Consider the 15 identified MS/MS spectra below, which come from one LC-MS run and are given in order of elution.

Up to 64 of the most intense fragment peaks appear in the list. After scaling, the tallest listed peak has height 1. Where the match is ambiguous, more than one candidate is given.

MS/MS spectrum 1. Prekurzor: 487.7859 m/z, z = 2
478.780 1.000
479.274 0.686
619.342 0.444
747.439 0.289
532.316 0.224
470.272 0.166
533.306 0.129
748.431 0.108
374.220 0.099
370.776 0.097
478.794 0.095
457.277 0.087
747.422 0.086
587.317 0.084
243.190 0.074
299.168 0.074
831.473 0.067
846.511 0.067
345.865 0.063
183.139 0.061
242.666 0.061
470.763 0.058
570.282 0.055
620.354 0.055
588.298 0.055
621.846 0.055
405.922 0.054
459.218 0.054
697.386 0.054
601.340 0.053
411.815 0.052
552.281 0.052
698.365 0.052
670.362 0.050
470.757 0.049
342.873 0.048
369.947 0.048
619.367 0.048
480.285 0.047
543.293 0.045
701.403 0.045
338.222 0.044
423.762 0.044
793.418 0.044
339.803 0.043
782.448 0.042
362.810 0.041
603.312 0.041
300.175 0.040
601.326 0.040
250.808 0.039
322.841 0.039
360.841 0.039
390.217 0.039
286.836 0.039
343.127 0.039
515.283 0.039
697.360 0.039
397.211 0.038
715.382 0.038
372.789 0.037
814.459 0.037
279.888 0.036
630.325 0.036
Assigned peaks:
- b3-H2O+, 338.222
- y7++, 374.220
- y8++, 423.762
- parent-H2O++, 478.780
- parent-NH3++, 479.274
- y5-NH3+, 515.283
- y5+, 532.316
- b6-NH3+, 570.282
- b6+, 587.317
- y6-H2O+, 601.326
- y6+, 619.342
- b7-H2O+, 697.360
- b7-NH3+, 698.365
- b7+, 715.382
- y7+, 747.439
- y8+, 846.511
ID: QVKSSGQLK 99%
Mods: none; Calculated monoisotopic mass: 973.5556 Da; Mass error: +1.6 ppm; Matched intensity: 54%; Backbone bonds with an ion: 6 of 8; Residues the ladder does not order: S5-G6, L8-K9

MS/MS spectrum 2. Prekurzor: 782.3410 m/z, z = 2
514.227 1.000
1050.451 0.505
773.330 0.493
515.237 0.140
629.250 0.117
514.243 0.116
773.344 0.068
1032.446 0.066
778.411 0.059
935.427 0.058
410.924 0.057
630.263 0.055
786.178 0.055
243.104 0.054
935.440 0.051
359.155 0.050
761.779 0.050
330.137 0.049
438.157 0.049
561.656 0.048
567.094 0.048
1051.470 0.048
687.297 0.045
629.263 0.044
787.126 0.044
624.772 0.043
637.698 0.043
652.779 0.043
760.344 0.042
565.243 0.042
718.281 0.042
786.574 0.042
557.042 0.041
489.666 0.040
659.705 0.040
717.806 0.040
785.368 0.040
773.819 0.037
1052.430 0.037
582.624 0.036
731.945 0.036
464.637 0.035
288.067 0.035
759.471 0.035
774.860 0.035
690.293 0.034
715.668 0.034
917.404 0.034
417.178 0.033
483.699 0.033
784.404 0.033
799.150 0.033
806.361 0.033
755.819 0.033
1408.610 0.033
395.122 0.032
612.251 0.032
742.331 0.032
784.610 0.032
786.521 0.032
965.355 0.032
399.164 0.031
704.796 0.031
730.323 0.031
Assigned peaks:
- y2+, 243.104
- y3+, 330.137
- internal PSSS, 359.155
- y4-H2O+, 399.164
- y4+, 417.178
- y5+, 514.227
- b10-H2O++, 565.243
- y6+, 629.250
- b12-NH3++, 652.779
- b13++, 704.796
- y13++, 717.806
- parent-H2O++, 773.330
- parent-NH3++, 773.819
- b8-H2O+, 917.404
- b8+, 935.427
- b9-H2O+, 1032.446
- b9+, 1050.451
- b13+, 1408.610
ID: ERFSQSAEDPSSSH 99%
Mods: none; Calculated monoisotopic mass: 1562.6597 Da; Mass error: +4.9 ppm; Matched intensity: 57%; Backbone bonds with an ion: 7 of 13; Residues the ladder does not order: R2-E8

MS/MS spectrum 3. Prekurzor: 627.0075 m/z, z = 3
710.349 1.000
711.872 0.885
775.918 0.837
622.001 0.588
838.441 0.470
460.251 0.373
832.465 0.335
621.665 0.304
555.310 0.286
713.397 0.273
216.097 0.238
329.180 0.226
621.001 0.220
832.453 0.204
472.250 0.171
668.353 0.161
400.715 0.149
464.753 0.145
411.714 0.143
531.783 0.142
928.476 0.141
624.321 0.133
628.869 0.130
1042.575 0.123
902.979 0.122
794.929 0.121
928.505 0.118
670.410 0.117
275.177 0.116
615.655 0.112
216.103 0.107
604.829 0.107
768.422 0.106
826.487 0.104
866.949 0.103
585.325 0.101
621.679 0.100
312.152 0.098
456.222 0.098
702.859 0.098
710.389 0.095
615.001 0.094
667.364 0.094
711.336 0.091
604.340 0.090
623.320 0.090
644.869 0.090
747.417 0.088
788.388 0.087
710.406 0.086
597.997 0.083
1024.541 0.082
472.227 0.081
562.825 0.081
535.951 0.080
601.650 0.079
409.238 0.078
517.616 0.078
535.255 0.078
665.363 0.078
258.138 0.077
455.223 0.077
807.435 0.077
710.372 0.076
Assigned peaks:
- b2+, 216.097
- y2+, 275.177
- b3-NH3+, 312.152
- b3+, 329.180
- b8++, 400.715
- y4+, 460.251
- b9++, 464.753
- y14+++, 517.616
- y9-NH3++, 531.783
- y15+++, 555.310
- b11++, 585.325
- y16+++, 597.997
- parent-H2O+++, 621.001
- y5+, 623.320
- y12++, 668.353
- y13-H2O++, 702.859
- y6+, 710.349
- b13++, 710.389
- y13++, 711.872
- y14++, 775.918
- y15++, 832.465
- y7+, 838.441
- b16++, 866.949
- b9+, 928.476
- b10-NH3+, 1024.541
ID: SQLKSQGAQLKSYGQQK 99%
Mods: none; Calculated monoisotopic mass: 1877.9959 Da; Mass error: +2.5 ppm; Matched intensity: 57%; Backbone bonds with an ion: 13 of 16; Residues the ladder does not order: Q6-A8, G14-Q15

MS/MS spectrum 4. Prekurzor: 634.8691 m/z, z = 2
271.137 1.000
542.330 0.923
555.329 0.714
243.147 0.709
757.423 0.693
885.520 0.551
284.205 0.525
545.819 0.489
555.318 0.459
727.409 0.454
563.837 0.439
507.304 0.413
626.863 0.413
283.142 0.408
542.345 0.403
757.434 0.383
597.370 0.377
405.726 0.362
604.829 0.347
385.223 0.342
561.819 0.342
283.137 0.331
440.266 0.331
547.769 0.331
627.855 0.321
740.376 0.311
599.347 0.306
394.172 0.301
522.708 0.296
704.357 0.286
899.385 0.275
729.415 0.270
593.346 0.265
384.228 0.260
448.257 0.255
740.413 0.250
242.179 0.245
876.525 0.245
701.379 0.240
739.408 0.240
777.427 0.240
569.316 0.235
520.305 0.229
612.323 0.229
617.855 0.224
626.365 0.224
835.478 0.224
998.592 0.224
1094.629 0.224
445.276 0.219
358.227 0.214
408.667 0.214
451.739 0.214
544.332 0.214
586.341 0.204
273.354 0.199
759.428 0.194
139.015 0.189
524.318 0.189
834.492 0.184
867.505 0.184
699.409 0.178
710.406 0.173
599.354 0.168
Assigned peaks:
- a3+, 243.147
- b3+, 271.137
- internal QPG, 283.142
- b4+, 384.228
- y4+, 445.276
- y5+, 542.330
- y10-NH3++, 555.318
- b11++, 561.819
- y10++, 563.837
- b6+, 599.354
- parent-NH3++, 626.365
- b7+, 727.409
- y7-H2O+, 739.408
- y7+, 757.423
- y8-H2O+, 867.505
- y8+, 885.520
- y9+, 998.592
ID: AAQLKSQPGQLK 99%
Mods: none; Calculated monoisotopic mass: 1267.7248 Da; Mass error: -0.9 ppm; Matched intensity: 36%; Backbone bonds with an ion: 8 of 11; Residues the ladder does not order: G9-L11

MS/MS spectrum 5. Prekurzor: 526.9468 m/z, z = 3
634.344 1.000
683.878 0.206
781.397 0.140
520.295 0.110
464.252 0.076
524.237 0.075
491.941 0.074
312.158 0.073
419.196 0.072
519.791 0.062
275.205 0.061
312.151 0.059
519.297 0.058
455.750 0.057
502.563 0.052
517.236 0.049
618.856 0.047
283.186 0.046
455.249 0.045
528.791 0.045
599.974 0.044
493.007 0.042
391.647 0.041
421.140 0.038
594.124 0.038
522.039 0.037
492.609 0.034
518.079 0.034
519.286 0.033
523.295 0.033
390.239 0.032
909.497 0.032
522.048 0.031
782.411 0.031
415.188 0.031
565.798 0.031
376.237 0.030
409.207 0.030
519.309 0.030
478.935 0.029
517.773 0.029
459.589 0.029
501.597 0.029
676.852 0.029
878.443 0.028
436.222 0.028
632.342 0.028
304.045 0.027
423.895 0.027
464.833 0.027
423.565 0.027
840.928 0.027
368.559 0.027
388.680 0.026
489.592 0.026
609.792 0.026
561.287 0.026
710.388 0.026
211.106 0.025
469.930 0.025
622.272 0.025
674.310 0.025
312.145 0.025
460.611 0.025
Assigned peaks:
- y2+, 275.205
- b3+, 312.158
- y3+, 390.239
- b4+, 409.207
- y9-H2O++, 519.297
- y9-NH3++, 519.791
- b5+, 524.237
- y5+, 632.342
- y11++, 634.344
- y12++, 683.878
ID: DPVPDPRAVNQDKK 99%
Mods: none; Calculated monoisotopic mass: 1577.8162 Da; Mass error: +1.5 ppm; Matched intensity: 44%; Backbone bonds with an ion: 7 of 13; Residues the ladder does not order: D1-P2, P6-V9, N10-Q11

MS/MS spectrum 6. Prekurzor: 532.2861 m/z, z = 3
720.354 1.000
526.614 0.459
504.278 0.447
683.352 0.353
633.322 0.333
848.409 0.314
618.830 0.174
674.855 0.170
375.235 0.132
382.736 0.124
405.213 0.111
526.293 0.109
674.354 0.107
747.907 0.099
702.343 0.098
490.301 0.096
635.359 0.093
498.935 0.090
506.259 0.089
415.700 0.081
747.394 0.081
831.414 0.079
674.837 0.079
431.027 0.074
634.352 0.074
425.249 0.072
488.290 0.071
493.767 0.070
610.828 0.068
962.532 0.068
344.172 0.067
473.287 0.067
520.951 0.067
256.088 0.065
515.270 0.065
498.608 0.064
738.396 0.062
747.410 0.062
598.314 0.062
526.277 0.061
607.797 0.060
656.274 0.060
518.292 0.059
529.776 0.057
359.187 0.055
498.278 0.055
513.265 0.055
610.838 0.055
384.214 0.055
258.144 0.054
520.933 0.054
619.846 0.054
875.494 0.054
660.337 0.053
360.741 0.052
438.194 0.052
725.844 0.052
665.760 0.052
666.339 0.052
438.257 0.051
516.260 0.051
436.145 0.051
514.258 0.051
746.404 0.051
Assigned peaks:
- internal KE, 258.144
- b3+, 359.187
- y3+, 375.235
- internal EKF, 405.213
- y7-H2O++, 415.700
- b7++, 438.257
- y4+, 504.278
- internal EKFL, 518.292
- parent-H2O+++, 526.277
- parent-NH3+++, 526.614
- y10++, 618.830
- y5+, 633.322
- b5+, 634.352
- y11-H2O++, 674.354
- y11-NH3++, 674.837
- y11-H2O++ isotope, 674.855
- y11++, 683.352
- y6-H2O+, 702.343
- y6+, 720.354
- y12-H2O++, 738.396
- y12++, 747.394
- y7+, 848.409
- b7+, 875.494
- b8+, 962.532
ID: TKEKFLQSEETVR 99%
Mods: none; Calculated monoisotopic mass: 1593.8362 Da; Mass error: +0.1 ppm; Matched intensity: 63%; Backbone bonds with an ion: 9 of 12; Residues the ladder does not order: K4-F5, T11-R13

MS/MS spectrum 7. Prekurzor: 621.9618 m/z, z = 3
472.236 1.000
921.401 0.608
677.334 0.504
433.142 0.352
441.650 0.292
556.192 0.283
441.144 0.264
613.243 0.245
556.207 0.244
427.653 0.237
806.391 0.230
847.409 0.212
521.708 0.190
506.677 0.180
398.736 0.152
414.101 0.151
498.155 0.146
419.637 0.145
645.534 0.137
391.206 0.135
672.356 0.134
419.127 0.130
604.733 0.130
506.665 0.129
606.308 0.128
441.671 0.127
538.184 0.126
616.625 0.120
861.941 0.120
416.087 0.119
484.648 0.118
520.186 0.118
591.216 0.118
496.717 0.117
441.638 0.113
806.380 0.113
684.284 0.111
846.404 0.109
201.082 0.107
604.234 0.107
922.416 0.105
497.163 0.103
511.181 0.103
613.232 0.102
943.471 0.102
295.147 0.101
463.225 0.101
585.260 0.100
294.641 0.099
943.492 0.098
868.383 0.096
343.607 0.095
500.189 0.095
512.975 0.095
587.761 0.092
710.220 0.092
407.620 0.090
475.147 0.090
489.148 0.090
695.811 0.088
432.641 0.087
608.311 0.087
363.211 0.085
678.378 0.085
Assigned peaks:
- a3+, 363.211
- b3+, 391.206
- y9-H2O++, 463.225
- y9++, 472.236
- y11-H2O++, 585.260
- b11-H2O++, 587.761
- b5+, 606.308
- y6+, 672.356
- b6+, 677.334
- b7+, 806.380
- y8+, 846.404
- b8+, 921.401
- y9+, 943.471
ID: RFSQSAEDPSSSHMGIK 90%
Mods: none; Calculated monoisotopic mass: 1862.8581 Da; Mass error: +2.9 ppm; Matched intensity: 31%; Backbone bonds with an ion: 7 of 16; Residues the ladder does not order: R1-S3, Q4-S5, S12-K17

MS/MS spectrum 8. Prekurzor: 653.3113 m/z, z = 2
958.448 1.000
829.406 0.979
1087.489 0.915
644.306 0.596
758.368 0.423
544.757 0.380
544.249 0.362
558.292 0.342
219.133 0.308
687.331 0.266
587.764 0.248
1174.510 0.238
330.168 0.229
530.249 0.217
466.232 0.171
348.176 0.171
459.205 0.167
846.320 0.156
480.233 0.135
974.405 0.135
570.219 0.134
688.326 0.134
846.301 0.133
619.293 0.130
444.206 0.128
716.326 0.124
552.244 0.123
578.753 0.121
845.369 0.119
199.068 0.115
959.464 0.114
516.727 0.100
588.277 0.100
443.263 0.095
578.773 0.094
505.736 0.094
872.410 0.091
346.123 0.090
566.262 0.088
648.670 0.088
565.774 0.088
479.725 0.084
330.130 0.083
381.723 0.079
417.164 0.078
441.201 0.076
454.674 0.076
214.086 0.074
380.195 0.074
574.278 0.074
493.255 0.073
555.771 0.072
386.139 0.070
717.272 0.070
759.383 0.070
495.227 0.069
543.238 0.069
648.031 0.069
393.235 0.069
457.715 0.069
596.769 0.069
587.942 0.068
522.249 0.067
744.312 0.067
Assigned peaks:
- y2+, 219.133
- internal AEE, 330.130
- y3-H2O+, 330.168
- internal EES, 346.123
- y3+, 348.176
- internal AEES, 417.164
- b5+, 443.263
- y4-H2O+, 459.205
- b10++, 479.725
- y5-H2O+, 530.249
- b11++, 544.249
- b6+, 558.292
- b12-H2O++, 578.753
- b12++, 587.764
- y12++, 596.769
- y6+, 619.293
- parent-H2O++, 644.306
- b7+, 687.331
- b8+, 758.368
- b9+, 829.406
- b10+, 958.448
- b11+, 1087.489
ID: IKGGSDEAAEESL 99%
Mods: none; Calculated monoisotopic mass: 1304.6096 Da; Mass error: -1.2 ppm; Matched intensity: 61%; Backbone bonds with an ion: 9 of 12; Residues the ladder does not order: K2-S5

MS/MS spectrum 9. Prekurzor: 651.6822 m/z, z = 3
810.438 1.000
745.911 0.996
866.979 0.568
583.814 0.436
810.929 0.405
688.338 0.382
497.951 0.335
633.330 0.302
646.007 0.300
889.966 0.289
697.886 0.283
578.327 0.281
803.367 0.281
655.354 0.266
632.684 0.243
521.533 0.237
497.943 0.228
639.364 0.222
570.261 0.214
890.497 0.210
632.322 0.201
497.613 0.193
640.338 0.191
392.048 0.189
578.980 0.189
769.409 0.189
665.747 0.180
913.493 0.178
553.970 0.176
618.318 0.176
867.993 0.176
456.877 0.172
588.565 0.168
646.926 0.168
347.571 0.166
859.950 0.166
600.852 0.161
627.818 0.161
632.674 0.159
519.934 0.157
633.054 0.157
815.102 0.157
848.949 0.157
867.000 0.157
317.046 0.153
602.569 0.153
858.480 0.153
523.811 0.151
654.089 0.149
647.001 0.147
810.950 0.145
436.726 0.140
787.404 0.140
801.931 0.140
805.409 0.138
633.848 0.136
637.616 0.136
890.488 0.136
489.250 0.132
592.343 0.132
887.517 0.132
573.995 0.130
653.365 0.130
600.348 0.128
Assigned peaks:
- b9++, 583.814
- y9++, 600.348
- y9++ isotope, 600.852
- y14+++, 632.674
- parent-NH3+++, 646.007
- y5+, 688.338
- y11++, 745.911
- y6-H2O+, 769.409
- y6+, 787.404
- y12-NH3++, 801.931
- y12++, 810.438
- y13++, 866.979
- b14++, 889.966
ID: GYLEQYRKKVQEQQR 99%
Mods: none; Calculated monoisotopic mass: 1952.0228 Da; Mass error: +1.0 ppm; Matched intensity: 34%; Backbone bonds with an ion: 8 of 14; Residues the ladder does not order: Q5-Y6, R7-K9, Q11-Q14

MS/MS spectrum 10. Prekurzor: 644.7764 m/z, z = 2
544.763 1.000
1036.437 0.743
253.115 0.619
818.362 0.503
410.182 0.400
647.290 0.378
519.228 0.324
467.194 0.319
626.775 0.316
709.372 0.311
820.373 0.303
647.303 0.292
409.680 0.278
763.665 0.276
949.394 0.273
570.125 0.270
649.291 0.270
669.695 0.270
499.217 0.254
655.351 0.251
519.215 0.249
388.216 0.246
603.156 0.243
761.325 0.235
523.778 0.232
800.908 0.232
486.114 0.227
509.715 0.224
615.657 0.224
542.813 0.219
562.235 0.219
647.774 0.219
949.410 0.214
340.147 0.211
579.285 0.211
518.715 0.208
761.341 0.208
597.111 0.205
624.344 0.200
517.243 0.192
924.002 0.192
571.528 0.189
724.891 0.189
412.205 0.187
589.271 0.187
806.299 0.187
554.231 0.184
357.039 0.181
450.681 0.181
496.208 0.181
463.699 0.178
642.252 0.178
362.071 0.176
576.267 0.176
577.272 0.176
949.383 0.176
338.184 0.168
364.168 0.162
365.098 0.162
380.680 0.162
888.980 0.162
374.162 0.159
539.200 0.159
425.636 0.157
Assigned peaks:
- y2+, 253.115
- y3+, 340.147
- b9++, 409.680
- b11-H2O++, 509.715
- b11++, 518.715
- b11++ isotope, 519.215
- b12++, 562.235
- b5+, 576.267
- y7+, 642.252
- b6+, 647.290
- b8+, 761.341
- b9+, 818.362
- b10+, 949.394
- b11+, 1036.437
ID: M(ox)RGSQAGGGMSSF 99%
Mods: oxidation on M1; Calculated monoisotopic mass: 1287.5336 Da; Mass error: +3.6 ppm; Matched intensity: 27%; Backbone bonds with an ion: 7 of 12; Residues the ladder does not order: M1-Q5

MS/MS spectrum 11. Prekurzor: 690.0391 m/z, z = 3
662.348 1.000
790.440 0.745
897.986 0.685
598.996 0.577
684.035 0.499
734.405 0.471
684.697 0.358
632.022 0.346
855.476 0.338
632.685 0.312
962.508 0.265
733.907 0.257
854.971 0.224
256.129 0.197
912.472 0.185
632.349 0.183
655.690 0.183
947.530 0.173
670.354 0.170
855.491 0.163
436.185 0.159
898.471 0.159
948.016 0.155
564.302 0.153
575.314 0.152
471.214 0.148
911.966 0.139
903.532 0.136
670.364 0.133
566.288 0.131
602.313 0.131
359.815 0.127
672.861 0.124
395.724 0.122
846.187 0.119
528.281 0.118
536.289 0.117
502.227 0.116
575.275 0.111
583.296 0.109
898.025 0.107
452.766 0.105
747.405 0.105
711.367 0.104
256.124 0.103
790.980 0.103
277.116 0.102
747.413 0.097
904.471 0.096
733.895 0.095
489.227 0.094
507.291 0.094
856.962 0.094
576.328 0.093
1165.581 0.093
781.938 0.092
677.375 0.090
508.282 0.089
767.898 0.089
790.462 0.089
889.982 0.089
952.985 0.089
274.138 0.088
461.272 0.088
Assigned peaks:
- b3-H2O+, 256.129
- b3+, 274.138
- y8++, 395.724
- internal SYGQ, 436.185
- y4+, 461.272
- b5-H2O+, 471.214
- b5+, 489.227
- y10-H2O++, 507.291
- y11-NH3++, 536.289
- y6+, 575.314
- b11++, 583.296
- y17+++, 598.996
- b6+, 602.313
- y7+, 662.348
- parent-H2O+++, 684.035
- y14++, 733.907
- b14++, 747.405
- y15-NH3++, 781.938
- y8+, 790.440
- y17++, 897.986
- y9+, 903.532
- b18++, 911.966
- b18++ isotope, 912.472
- y18++, 947.530
- b19-NH3++, 952.985
- b11+, 1165.581
ID: SSVSQIKSYGQLKSGGSQVK 99%
Mods: none; Calculated monoisotopic mass: 2067.0960 Da; Mass error: -0.3 ppm; Matched intensity: 51%; Backbone bonds with an ion: 10 of 19; Residues the ladder does not order: S4-Q5, K7-Q11, S17-Q18, V19-K20

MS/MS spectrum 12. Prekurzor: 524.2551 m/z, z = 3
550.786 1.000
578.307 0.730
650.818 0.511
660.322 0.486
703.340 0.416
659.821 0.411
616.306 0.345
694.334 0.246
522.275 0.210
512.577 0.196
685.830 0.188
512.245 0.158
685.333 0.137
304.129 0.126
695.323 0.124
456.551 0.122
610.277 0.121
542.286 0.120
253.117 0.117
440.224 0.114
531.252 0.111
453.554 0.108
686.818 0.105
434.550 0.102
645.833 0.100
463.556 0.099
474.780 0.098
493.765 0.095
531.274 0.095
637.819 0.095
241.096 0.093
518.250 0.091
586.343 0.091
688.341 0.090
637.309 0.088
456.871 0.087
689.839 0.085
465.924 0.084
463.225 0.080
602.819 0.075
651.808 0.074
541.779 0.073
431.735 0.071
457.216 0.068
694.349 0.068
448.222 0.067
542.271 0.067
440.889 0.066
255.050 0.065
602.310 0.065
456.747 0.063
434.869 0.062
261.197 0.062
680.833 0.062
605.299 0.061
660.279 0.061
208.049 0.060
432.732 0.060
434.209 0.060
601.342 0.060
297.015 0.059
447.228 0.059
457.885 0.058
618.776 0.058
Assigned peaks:
- y2+, 253.117
- b10++, 493.765
- parent-H2O+++, 518.250
- b11++, 522.275
- b12-H2O++, 541.779
- b12-NH3++, 542.271
- b12++, 550.786
- b5+, 586.343
- b13++, 616.306
- b14-H2O++, 650.818
- b14++, 659.821
- b14++ isotope, 660.322
- b15-H2O++, 694.334
- b15++, 703.340
ID: GLKMRGSQAGGGMSSF 90%
Mods: none; Calculated monoisotopic mass: 1569.7392 Da; Mass error: +2.7 ppm; Matched intensity: 45%; Backbone bonds with an ion: 7 of 15; Residues the ladder does not order: G1-R5, G6-G10

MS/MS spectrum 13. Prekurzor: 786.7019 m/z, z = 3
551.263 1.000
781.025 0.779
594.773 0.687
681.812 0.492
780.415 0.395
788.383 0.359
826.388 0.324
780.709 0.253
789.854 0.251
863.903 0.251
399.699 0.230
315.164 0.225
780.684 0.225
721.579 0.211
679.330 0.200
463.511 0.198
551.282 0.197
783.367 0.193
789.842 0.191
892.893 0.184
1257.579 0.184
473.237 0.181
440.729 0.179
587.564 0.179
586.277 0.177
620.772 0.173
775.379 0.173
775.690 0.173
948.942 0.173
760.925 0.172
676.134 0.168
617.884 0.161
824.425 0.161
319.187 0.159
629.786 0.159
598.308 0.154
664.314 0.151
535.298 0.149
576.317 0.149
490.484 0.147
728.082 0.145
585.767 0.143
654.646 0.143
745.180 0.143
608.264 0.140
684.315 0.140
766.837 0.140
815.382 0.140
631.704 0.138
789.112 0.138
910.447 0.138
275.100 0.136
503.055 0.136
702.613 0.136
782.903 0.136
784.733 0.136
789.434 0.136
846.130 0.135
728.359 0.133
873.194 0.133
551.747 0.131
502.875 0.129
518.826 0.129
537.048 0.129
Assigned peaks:
- b2+, 275.100
- y3-NH3+, 315.164
- b10++, 551.263
- y5+, 576.317
- y11++, 585.767
- b11++, 594.773
- y12-NH3++, 620.772
- b12-NH3++, 629.786
- b13++, 681.812
- y13-H2O++, 684.315
- y7+, 780.415
- parent-H2O+++, 780.684
- parent-NH3+++, 781.025
- b15++, 789.842
- b8+, 826.388
- y16++, 863.903
- y12+, 1257.579
ID: (pyro)-QYGATKGHFQSSSSEGFMLGQK 90%
Mods: cyclisation to pyroglutamate on the N-terminus; Calculated monoisotopic mass: 2357.0746 Da; Mass error: +3.9 ppm; Matched intensity: 42%; Backbone bonds with an ion: 8 of 21; Residues the ladder does not order: Q1-Y2, G3-K6, G7-H8, F9-Q10, S14-E15, G16-F17, M18-K22

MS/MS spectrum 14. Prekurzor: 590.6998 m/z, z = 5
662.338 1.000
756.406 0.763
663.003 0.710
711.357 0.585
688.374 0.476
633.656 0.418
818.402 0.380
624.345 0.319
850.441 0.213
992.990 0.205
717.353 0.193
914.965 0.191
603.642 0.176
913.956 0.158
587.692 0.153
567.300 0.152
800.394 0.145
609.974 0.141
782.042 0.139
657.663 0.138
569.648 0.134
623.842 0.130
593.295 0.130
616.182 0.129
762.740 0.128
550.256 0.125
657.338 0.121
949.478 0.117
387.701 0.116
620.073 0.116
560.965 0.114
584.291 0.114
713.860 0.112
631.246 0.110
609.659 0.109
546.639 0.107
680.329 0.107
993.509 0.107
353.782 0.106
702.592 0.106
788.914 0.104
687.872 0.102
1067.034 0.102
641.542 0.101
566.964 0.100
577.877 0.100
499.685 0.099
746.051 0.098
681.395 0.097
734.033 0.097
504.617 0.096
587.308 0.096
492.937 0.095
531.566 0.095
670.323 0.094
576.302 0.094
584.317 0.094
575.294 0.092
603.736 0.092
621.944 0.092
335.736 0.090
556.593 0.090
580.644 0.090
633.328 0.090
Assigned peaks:
- y9++, 623.842
- y14+++, 633.328
- y15+++, 662.338
- y10++, 687.872
- y16+++, 711.357
- b6+, 717.353
- y11++, 756.406
- b7-H2O+, 800.394
- b7+, 818.402
- y13++, 913.956
- y14++, 949.478
- y15++, 992.990
ID: TPKFDQTFSAEWHQWKSTHRRLY 90%
Mods: none; Calculated monoisotopic mass: 2948.4470 Da; Mass error: +5.3 ppm; Matched intensity: 34%; Backbone bonds with an ion: 8 of 22; Residues the ladder does not order: T1-Q6, E11-W12, W15-Y23

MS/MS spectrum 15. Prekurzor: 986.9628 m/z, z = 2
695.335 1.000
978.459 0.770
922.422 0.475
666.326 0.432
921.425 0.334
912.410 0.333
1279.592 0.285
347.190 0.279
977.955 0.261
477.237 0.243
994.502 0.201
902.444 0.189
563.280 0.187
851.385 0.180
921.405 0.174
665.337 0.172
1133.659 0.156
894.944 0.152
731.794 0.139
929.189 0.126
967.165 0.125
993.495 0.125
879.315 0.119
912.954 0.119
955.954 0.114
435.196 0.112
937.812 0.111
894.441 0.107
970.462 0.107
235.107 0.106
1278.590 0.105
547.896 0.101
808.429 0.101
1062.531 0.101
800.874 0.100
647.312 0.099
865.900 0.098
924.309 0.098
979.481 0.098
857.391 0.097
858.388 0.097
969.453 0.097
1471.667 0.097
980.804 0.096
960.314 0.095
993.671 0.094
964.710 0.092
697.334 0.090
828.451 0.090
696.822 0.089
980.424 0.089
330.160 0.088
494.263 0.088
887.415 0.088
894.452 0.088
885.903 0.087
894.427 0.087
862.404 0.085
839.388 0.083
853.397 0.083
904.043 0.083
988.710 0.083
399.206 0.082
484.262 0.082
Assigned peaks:
- internal SF, 235.107
- y3-NH3+, 330.160
- y3+, 347.190
- y4-NH3+, 477.237
- y4+, 494.263
- y5-H2O+, 563.280
- b6-H2O+, 647.312
- b6+, 665.337
- y6+, 695.335
- b13++, 696.822
- y7+, 808.429
- b8+, 851.385
- b16++, 857.391
- y16-NH3++, 885.903
- y16++, 894.427
- b17-H2O++, 912.410
- b17++, 921.425
- parent-H2O++, 977.955
- parent-NH3++, 978.459
- b9+, 980.424
- y9+, 993.495
- b12+, 1278.590
- y13+, 1471.667
ID: GQTKSYGEEGQLNSFSQL 99%
Mods: none; Calculated monoisotopic mass: 1971.9174 Da; Mass error: -3.2 ppm; Matched intensity: 48%; Backbone bonds with an ion: 12 of 17; Residues the ladder does not order: G1-Q2, T3-S5, G7-E8, G10-Q11

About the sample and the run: Sample species: Mus musculus. The study builds a DIA-MS peptidomics workflow for mouse plasma, using organ-derived peptides to make empirical spectral libraries. Peptide extracts from plasma and eleven organs were acquired by DDA and DIA, used to build libraries, and then applied to plasma DIA data. Endogenous peptide extraction from mouse plasma (6 µL equivalent) and organs (400 µg equivalent); timsTOF HT LC-MS with DDA and DIA acquisition; some liver DDA runs compare precursor charge ranges 1-5 and 2-5. Sample details: material: muscle; extract: endogenous peptide extract. Enzyme: none (no digestion step). Data were collected on timsTOF HT.